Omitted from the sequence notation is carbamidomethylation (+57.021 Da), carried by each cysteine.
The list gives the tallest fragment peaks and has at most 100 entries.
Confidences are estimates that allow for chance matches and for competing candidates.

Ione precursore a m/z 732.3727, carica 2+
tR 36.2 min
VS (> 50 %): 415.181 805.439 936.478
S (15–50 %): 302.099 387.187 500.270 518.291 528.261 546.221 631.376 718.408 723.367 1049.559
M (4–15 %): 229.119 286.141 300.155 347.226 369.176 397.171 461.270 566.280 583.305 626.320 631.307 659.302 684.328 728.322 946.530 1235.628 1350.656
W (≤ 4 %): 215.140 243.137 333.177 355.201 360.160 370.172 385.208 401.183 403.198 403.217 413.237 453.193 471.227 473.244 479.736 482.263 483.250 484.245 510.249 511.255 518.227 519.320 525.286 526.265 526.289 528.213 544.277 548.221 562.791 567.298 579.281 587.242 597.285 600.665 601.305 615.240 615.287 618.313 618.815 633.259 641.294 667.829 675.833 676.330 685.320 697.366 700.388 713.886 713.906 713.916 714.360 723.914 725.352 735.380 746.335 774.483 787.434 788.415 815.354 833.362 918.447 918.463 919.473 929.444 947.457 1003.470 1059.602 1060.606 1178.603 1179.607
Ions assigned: 805.439: y8 | 936.478: y9 | 415.181: b4 | 1049.559: y10 | 718.408: y7 | 518.291: y5 | 631.376: y6 | 723.367: precursor-H2O++ | 387.187: a4 | 302.099: int DGE | 528.261: b5 | 500.270: a5 | 1235.628: y12 | 286.141: b3 | 659.302: b6 | 397.171: b4-H2O | 461.270: y4 | 300.155: int GEL | 347.226: y3 | 631.307: a6 | 728.322: b7-H2O | 1350.656: y13 | 229.119: b2 | 641.294: b6-H2O | 618.815: y12++ isotope | 788.415: y8-NH3 | 787.434: y8-H2O | 618.313: y12++ | 403.217: y8++ | 676.330: y13++ isotope | 815.354: b8-H2O | 746.335: b7 | 700.388: y7-H2O | 833.362: b8 | 525.286: y10++ | 675.833: y13++ | 918.463: y9-H2O | 1179.607: y11 isotope | 510.249: b5-H2O | 1003.470: b10 | 1178.603: y11
Suggested sequence: IDGELMSSLGNSIK - firm, 99%
Theoretical neutral mass: 1462.7337 Da

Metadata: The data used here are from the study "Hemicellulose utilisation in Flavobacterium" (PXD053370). Sample species: Flavobacterium sp. F52. Digestion was done with trypsin. Instrument for these spectra: Orbitrap Fusion.